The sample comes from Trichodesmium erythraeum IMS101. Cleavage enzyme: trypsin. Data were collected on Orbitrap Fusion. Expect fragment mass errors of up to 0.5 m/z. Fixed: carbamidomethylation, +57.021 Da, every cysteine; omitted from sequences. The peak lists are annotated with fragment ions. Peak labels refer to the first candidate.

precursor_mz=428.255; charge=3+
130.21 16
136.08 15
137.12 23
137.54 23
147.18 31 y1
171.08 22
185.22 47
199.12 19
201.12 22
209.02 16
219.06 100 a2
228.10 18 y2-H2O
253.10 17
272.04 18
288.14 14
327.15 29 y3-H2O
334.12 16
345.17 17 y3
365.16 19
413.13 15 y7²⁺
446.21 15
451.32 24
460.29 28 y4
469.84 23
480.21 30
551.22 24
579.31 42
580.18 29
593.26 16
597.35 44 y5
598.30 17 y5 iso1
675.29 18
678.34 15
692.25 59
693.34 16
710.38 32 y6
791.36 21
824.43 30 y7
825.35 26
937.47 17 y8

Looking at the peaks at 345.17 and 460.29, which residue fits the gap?
The interval measures 115.12 and matches aspartate (D), residue mass 115.03.

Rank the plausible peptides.
#1 FVVLNLHDVVK (0.99)

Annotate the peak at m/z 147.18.
Ion: y1. m/z: 147.18. Corresponds to the last residue (K), charge 1+.